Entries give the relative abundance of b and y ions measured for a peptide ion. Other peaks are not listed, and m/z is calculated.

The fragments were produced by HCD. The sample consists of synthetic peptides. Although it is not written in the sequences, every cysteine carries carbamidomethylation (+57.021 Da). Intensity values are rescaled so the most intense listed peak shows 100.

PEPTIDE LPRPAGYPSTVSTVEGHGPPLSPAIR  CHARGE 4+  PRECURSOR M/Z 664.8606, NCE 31
[175.119,6.0] (y1)
[211.144,2.0] (b2)
[367.245,2.0] (b3)
[378.214,2.0] (b7++)
[425.761,4.0] (y8++)
[426.740,5.0] (b8++)
[456.293,7.0] (y4)
[470.256,2.0] (b9++)
[520.780,2.0] (b10++)
[522.801,6.0] (y10++)
[543.325,6.0] (y5)
[551.312,4.0] (y11++)
[570.314,2.0] (b11++)
[592.357,12.0] (b6)
[615.833,5.0] (y12++)
[634.674,4.0] (y19+++)
[665.367,100.0] (y13++)
[715.891,9.0] (y14++)
[753.462,5.0] (y7)
[755.420,49.0] (b7)
[759.407,39.0] (y15++)
[808.941,11.0] (y16++)
[848.450,2.0] (y25+++)
[850.515,19.0] (y8)
[859.465,7.0] (y17++)
[902.981,9.0] (y18++)
[903.960,5.0] (b18++)
[907.536,20.0] (y9)
[939.505,3.0] (b9)
[951.508,3.0] (y19++)
[952.487,2.0] (b19++)
[1040.552,4.0] (b10)
[1044.595,2.0] (y10)
[1101.616,4.0] (y11)
[1139.621,1.0] (b11)
[1230.659,3.0] (y12)

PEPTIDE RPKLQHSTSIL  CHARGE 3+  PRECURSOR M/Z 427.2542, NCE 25
[132.102,43.0] (y1)
[245.186,4.0] (y2)
[380.732,2.0] (b6++)
[424.248,3.0] (b7++)
[474.772,11.0] (b8++)
[518.288,100.0] (b9++)
[574.830,70.0] (b10++)

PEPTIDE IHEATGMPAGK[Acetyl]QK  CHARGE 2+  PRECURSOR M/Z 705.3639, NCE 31
[147.113,5.0] (y1)
[251.150,98.0] (b2)
[380.193,52.0] (b3)
[451.230,11.0] (b4)
[502.298,19.0] (y4)
[552.278,4.0] (b5)
[573.336,4.0] (y5)
[609.299,11.0] (b6)
[648.822,73.0] (y12++)
[670.388,95.0] (y6)
[740.340,22.0] (b7)
[801.429,9.0] (y7)
[858.450,33.0] (y8)
[959.498,44.0] (y9)
[1030.535,57.0] (y10)
[1135.556,4.0] (b11)
[1159.578,100.0] (y11)

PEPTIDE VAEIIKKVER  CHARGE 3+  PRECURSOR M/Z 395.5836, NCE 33
[171.113,15.0] (b2)
[175.119,53.0] (y1)
[300.155,3.0] (b3)
[304.162,9.0] (y2)
[330.214,16.0] (y5++)
[386.756,24.0] (y6++)
[403.230,31.0] (y3)
[443.298,24.0] (y7++)
[507.819,21.0] (y8++)
[531.325,82.0] (y4)
[543.338,57.0] (y9++)
[659.420,100.0] (y5)
[772.504,66.0] (y6)
[782.513,3.0] (b7)
[885.588,17.0] (y7)

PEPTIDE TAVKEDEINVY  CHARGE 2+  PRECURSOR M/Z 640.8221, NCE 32
[173.092,47.0] (b2)
[182.081,60.0] (y1)
[272.160,10.0] (b3)
[281.150,42.0] (y2)
[387.187,8.0] (b7++)
[395.193,2.0] (y3)
[400.255,4.0] (b4)
[443.729,3.0] (b8++)
[500.751,8.0] (b9++)
[529.298,14.0] (b5)
[550.285,8.0] (b10++)
[644.325,19.0] (b6)
[773.368,100.0] (b7)
[886.452,69.0] (b8)
[1000.495,92.0] (b9)
[1009.484,3.0] (y8)
[1099.563,6.0] (b10)
[1108.552,2.0] (y9)